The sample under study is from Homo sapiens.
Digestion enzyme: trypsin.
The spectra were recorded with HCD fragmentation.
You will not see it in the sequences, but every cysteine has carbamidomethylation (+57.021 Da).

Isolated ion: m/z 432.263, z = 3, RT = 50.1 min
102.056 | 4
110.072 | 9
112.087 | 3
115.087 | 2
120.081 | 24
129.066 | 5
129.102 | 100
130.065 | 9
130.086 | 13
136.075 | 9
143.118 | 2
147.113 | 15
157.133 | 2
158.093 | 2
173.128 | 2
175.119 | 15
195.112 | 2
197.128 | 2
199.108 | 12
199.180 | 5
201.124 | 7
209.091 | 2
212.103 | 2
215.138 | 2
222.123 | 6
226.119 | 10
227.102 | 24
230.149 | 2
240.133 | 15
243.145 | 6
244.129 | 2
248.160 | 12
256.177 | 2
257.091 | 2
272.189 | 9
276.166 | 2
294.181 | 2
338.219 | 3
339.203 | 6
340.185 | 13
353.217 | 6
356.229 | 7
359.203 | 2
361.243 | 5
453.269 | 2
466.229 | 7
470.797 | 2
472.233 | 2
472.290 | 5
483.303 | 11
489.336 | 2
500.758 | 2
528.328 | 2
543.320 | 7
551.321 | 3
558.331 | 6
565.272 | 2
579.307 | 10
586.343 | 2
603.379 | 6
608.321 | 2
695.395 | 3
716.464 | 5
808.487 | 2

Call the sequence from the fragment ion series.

Since the precursor at m/z 432.263 has charge 3+, its neutral mass is 1293.767 Da.

y ladder, starting at 19.018 for water plus a proton, read from the C-terminus:
y1 147.113: +128.095 = K
y2 248.160: +101.047 = T
y3 361.243: +113.083 = L/I
y4 489.336: +128.093 = K
y5 603.379: +114.043 = N
y6 716.464: +113.085 = L/I
The whole peptide (MH+) lies 578.31 above the last y ion, matching an unread stretch

Reading from the N-terminal end, the b series starts at a proton (1.007):
b? 240.133: +239.126 = an unread stretch
b? 466.229: +226.096 = a gap consistent with E + P
b? 579.307: +113.078 = L/I

Reading, N- to C-terminus: <239.126><226.096>LLNKLTK (unresolved stretches are given as masses). I and L are not distinguished.

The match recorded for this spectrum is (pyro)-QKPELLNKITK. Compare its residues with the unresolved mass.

Gap 239.126 -> (pyro)-QK (239.127)
Gap 226.096 -> PE (226.095)
Total: 1293.766 Da calculated, 1293.767 Da from the precursor.

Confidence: very strong
Matched peaks: 102.056 (immonium E), 129.102 (y(1)-H2O), 130.086 (y(1)-NH3), 147.113 (y(1)), 222.123 (b(2)-H2O), 230.149 (y(2)-H2O), 240.133 (b(2)), 248.160 (y(2)), 340.185 (int(PEL)), 356.229 (int(LNK)), 361.243 (y(3)), 453.269 (int(PELL)), 466.229 (b(4)), 470.797 (y(8)-H2O^2), 489.336 (y(4)), 528.328 (y(9)^2), 551.321 (a(5)), 579.307 (b(5)), 603.379 (y(5)), 716.464 (y(6))